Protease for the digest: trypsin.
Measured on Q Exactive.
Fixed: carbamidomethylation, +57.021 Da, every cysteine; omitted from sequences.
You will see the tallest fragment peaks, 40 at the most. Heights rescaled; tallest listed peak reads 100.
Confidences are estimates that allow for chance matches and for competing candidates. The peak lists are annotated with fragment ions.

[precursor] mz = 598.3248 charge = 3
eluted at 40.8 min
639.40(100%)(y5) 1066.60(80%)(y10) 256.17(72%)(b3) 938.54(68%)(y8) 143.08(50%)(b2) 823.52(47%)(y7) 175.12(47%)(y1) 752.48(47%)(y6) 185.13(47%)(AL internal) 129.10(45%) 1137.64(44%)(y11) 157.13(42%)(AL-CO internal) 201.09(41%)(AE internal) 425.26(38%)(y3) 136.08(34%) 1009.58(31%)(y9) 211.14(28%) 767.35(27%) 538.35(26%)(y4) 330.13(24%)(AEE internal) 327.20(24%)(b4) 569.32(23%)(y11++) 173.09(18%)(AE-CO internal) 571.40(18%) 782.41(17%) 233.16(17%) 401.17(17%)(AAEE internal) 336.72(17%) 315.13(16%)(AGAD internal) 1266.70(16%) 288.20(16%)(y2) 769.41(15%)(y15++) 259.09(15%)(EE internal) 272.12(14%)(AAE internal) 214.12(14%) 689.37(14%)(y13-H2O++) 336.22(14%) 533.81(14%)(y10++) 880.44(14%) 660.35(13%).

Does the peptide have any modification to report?
No, there is none to report.

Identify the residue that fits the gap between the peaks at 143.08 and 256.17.
Gap: 113.09 | Match: leucine or isoleucine (L/I) | Residue mass: 113.08

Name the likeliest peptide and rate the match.
AALAAEEAGADAITLHLR
Confidence: confident, 99%
Other contenders: none in contention

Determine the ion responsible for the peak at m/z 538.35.
At m/z 538.35: y4, corresponding to the last 4 residues (LHLR), charge 1+.

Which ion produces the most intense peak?
That's y5 at m/z 639.40, in other words the last 5 residues (TLHLR), charge 1+.

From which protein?
Pyridoxine 5'-phosphate synthase (pdxJ, A0A2S8IWV5, Burkholderia cepacia), residues 37 to 54; the same sequence is also encoded elsewhere (other genes: 1).